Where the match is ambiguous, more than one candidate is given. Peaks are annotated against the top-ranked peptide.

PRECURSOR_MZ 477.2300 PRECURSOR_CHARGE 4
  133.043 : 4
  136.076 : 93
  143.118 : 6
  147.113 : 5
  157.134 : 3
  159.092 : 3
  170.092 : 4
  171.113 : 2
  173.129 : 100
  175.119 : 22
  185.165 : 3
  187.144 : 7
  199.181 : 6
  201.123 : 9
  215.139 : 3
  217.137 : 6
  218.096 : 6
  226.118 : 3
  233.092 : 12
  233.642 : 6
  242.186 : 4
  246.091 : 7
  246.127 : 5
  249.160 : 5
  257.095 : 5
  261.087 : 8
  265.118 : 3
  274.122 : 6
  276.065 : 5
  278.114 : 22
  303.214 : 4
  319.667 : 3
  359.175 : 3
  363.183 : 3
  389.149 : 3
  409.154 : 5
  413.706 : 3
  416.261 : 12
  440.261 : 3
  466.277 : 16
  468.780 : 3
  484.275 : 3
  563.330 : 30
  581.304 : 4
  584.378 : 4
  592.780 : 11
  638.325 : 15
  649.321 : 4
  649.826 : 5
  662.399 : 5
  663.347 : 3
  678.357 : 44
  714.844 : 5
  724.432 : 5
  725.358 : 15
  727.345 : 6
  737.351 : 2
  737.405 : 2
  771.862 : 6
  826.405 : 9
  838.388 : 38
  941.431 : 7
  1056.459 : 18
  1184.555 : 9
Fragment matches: [(175.119, "y1 +R"), (303.214, "y2 +K"), (466.277, "y3 +Y"), (233.642, "y3 2+"), (581.304, "y4 +D"), (638.325, "y5 +G"), (319.667, "y5 2+"), (725.358, "y6 +S"), (363.183, "y6 2+"), (826.405, "y7 +T"), (413.706, "y7 2+"), (941.431, "y8 +D"), (1056.459, "y9 +D"), (1184.555, "y10 +K"), (592.780, "y10 2+"), (649.321, "y11 2+ +I"), (714.844, "y12 2+ +M"), (771.862, "y13 2+ +N"), (201.123, "b2 +SL"), (173.129, "a2"), (218.096, "int. NM-CO"), (242.186, "int. IK"), (246.091, "int. NM"), (278.114, "int. YN"), (359.175, "int. NMI"), (409.154, "int. YNM"), (136.076, "imm Y"), (649.826, "y11 2+ 13C")]
Best candidate: SLYNMIKDDTSGDYKR (99%)
PTMs: none | Molecular formula: C81H128N22O29S | Calculated mass: 1904.8938 Da | Precursor mass error: -1.5 ppm | Backbone bonds with an ion: 14 of 15 | Residues whose order the peaks leave open: S1-L2

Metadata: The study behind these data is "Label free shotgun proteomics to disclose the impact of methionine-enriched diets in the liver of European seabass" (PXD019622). Material from Dicentrarchus labrax was analysed. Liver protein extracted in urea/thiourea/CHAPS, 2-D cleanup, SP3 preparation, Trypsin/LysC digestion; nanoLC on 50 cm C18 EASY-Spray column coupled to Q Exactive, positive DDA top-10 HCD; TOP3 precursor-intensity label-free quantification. Experimental condition: material: liver; time: 85 days of feeding. The digesting enzyme was trypsin. Spectra from Q Exactive.